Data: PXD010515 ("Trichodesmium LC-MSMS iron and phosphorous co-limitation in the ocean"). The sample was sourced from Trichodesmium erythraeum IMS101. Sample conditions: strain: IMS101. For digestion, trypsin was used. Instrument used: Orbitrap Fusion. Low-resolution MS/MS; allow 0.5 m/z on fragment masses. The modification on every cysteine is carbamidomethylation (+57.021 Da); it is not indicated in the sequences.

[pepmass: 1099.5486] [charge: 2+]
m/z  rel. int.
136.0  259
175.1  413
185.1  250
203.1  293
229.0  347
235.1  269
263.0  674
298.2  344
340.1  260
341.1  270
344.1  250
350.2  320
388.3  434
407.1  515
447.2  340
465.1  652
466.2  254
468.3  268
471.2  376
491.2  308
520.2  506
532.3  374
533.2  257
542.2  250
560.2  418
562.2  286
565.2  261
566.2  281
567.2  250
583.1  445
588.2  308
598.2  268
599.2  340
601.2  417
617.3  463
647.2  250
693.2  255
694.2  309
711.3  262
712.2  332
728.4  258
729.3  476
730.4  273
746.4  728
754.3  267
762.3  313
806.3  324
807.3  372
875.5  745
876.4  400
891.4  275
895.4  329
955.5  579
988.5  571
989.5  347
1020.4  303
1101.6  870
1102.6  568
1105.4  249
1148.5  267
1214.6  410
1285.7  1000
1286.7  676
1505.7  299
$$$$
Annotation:
ion	m/z
y3	388.3
y5	617.3
y6	746.4
y7	875.5
y8	988.5
y9	1101.6
y10	1214.6
y11	1285.7
y13	1505.7
b2	203.1
b3	350.2
b4	465.1
b6	693.2
y6-H2O	728.4
y9-H2O 2+	542.2
b2-H2O	185.1
b4-H2O	447.2
b5-H2O	560.2
b8-H2O	895.4
a2	175.1
imm(Y)	136.0
b4 M+1	466.2
y7 M+1	876.4
y8 M+1	989.5
y9 M+1	1102.6
y11 M+1	1286.7
Proposed sequence: SDFDLDGYAILLEENDKLK (prob. 0.99)
Chemical formula: C98H152N22O35 | Precursor error: +1.6 ppm | Share of listed intensity explained: 48% | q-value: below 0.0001 | Protein: Stress protein (Tery_5053, Q10UW4) | Position in protein: 46-64 | Taxon: Trichodesmium erythraeum | Observed mass: 2197.083 Da | Residues whose order the peaks leave open: S1-D2, L5-D6, G7-Y8, N15-D16, K17-K19